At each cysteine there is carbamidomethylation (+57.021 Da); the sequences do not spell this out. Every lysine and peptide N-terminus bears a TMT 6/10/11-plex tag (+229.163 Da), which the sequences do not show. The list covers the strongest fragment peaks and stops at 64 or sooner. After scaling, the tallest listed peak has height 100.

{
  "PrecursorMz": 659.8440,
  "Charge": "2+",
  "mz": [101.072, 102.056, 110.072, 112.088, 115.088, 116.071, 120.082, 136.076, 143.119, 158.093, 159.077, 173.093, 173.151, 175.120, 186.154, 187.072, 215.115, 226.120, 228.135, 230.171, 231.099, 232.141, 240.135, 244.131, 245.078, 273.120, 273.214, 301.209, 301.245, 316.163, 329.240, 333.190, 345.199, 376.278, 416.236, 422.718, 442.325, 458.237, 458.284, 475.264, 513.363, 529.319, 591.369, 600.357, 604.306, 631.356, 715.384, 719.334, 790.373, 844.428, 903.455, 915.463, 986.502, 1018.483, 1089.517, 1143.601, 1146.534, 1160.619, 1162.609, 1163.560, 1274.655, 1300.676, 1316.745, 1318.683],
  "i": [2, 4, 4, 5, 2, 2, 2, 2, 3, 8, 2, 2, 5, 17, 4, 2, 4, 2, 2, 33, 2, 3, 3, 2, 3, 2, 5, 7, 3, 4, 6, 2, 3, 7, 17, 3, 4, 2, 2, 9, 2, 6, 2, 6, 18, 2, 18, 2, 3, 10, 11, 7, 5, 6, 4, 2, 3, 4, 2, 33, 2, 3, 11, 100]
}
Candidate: ADLADEAATGR (high)
Modified residues: only the fixed ones | Molecular formula: C51[13C]4H92N15[15N]O21 | Matched intensity: 69% | Cleavages seen: 10 of 10 | Protein match: SDR family oxidoreductase (H16_A0258, Q0KF11) | Protein positions: 84-94 | Species: Cupriavidus necator | Measured neutral mass: 1317.673 Da | Residues the ladder does not order: none
Fragment annotation:
mz,ion
102.056,immonium E
112.088,immonium R-NH3
158.093,y1-NH3
175.120,y1
215.115,y2-NH3
226.120,int(AAT-H2O)
230.171,cleaved tag
232.141,y2
244.131,int(AAT)
273.214,a1
301.209,b1
316.163,y3-NH3
333.190,y3
416.236,b2
458.237,y5-NH3
475.264,y5
529.319,b3
600.357,b4
604.306,y6
715.384,b5
719.334,y7
790.373,y8
844.428,b6
903.455,y9
915.463,b7
986.502,b8
1018.483,y10
1318.683,parent

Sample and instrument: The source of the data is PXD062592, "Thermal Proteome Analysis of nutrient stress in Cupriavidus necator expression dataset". Taxonomy: Cupriavidus necator H16. Experimental condition: strain: H16; material: cells. The protease used was trypsin. Instrument: Q Exactive. The peak lists were processed by MaxQuant, which moves fragments of known charge to their 1+ m/z.